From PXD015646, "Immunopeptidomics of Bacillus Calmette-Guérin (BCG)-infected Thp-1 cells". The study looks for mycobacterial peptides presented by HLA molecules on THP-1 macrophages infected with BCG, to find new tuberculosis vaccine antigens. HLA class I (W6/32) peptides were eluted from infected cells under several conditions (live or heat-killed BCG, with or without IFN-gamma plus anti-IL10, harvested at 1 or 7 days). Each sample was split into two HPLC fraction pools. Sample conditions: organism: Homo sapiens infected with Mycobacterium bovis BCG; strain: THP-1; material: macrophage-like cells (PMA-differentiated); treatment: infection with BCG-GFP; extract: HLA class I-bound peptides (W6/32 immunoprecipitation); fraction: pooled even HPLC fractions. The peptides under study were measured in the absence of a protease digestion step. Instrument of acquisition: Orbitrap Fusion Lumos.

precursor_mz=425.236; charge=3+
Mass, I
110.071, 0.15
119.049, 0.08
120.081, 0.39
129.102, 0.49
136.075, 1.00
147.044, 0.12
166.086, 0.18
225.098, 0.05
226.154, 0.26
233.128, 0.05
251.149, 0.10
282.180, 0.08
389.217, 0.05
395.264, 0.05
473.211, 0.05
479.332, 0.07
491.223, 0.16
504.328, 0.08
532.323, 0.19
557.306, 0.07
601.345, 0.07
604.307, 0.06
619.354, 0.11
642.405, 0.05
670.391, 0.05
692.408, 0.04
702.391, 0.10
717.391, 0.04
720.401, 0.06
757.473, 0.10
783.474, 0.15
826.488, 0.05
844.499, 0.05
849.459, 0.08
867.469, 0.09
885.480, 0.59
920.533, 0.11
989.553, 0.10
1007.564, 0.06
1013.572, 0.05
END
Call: YPKPALLHSTF
Certainty: very high
Next best: none
Formula: C62H92N14O15
Calculated monoisotopic mass: 1272.6867 Da
Intensity explained: 74%
From protein: Tryptophan--tRNA ligase, cytoplasmic (WARS1, P23381)
Identified fragments:
110.071	immonium H
120.081	immonium F
136.075	immonium Y
166.086	y1
225.098	int(HS)
226.154	int(PK)
233.128	a2
251.149	int(LH)
282.180	int(PAL)
389.217	b3
395.264	int(PALL)
473.211	y4-H2O
491.223	y4
532.323	int(PALLH)
557.306	b5
604.307	y5
619.354	int(PALLHS)
670.391	b6
717.391	y6
783.474	b7
867.469	y8-H2O
885.480	y8
920.533	b8
989.553	b9-H2O
1007.564	b9
1013.572	y9